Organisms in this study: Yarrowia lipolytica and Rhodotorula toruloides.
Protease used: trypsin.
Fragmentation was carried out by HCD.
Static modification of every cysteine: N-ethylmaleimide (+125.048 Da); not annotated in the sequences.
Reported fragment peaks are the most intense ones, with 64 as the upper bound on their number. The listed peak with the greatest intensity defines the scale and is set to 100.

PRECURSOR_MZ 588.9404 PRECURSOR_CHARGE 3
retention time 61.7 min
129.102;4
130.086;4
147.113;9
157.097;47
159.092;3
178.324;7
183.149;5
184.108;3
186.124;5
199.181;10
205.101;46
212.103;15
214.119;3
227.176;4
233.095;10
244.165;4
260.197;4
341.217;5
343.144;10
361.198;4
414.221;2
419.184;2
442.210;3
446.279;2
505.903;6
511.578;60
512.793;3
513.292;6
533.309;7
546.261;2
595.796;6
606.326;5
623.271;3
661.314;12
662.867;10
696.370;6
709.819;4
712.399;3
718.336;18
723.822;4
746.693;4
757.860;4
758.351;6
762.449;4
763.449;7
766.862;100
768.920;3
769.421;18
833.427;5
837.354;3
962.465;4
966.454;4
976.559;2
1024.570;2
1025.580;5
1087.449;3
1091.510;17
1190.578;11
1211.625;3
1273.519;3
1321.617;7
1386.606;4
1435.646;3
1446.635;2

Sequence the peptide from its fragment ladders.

The uncharged mass of the precursor at m/z 588.9404 (3+) is 1763.799 Da.

We read the y series from the C-terminus, starting from water plus a proton (19.018):
y1 147.113: +128.095 = K
y2 260.197: +113.084 = L/I
y3 446.279: +186.082 = W
y4 533.309: +87.030 = S
y5 696.370: +163.061 = Y
y6 833.427: +137.057 = H
y7 962.465: +129.038 = E
y8 1091.510: +129.045 = E
y9 1190.578: +99.068 = V
y10 1321.617: +131.039 = M
y11 1435.646: +114.029 = N
From: last y ion; to: whole peptide (MH+); difference: 329.16 = a gap that this step does not resolve

Partial sequence: [329.16 Da]NMVEEHYSWLK. Read L as L or I.

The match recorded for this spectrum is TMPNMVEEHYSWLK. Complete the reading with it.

329.16: TMP, 329.141 by calculation
The whole peptide comes to 1763.801 Da, against 1763.799 measured.

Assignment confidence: 0.99
Labelled peaks: 129.102 [y1-H2O] | 130.086 [y1-NH3] | 147.113 [y1] | 159.092 [W immonium] | 184.108 [int PN-CO] | 205.101 [a2] | 212.103 [int PN] | 233.095 [b2] | 260.197 [y2] | 343.144 [int MPN] | 442.210 [int PNMV] | 446.279 [y3] | 511.578 [y12+++] | 533.309 [y4] | 546.261 [y8++] | 595.796 [y9++] | 661.314 [y10++] | 696.370 [y5] | 709.819 [y11-NH3++] | 718.336 [y11++] | 757.860 [y12-H2O++] | 758.351 [y12-NH3++] | 766.862 [y12++] | 833.427 [y6] | 962.465 [y7] | 1091.510 [y8] | 1190.578 [y9] | 1321.617 [y10] | 1435.646 [y11]